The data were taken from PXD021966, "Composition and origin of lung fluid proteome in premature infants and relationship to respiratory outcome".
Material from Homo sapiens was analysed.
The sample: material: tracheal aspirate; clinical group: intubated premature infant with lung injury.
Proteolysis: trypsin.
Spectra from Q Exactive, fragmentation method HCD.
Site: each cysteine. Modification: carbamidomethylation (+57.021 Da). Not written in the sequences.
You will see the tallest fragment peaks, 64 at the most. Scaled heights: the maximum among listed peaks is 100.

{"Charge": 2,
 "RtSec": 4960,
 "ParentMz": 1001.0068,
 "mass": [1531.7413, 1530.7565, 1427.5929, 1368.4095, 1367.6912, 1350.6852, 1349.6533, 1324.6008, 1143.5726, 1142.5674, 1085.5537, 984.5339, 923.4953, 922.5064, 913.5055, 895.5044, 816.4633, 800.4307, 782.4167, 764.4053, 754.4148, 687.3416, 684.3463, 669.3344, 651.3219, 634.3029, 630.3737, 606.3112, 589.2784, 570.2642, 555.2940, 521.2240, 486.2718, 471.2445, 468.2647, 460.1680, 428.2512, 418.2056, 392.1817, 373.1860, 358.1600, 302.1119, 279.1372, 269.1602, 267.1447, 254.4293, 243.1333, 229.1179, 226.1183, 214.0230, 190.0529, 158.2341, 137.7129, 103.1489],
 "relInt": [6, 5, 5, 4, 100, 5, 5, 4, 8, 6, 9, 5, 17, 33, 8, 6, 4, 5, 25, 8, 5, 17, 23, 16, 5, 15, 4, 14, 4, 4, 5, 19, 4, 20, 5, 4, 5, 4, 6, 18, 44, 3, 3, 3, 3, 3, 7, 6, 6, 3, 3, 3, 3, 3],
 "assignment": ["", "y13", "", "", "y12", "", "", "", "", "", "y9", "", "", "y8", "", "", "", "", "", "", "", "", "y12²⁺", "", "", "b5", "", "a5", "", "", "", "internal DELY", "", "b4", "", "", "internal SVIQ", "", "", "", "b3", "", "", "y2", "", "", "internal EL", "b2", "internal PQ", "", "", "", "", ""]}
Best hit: LDELYPQGYPESVIQHL (confidence 99%)
Modifications: none
Calculated mass: 1999.9891 Da
Matched intensity: 56%
From protein: Mesothelin (MSLN, Q13421)
Protein's organism: Homo sapiens
Cleavage: one end was not made by the enzyme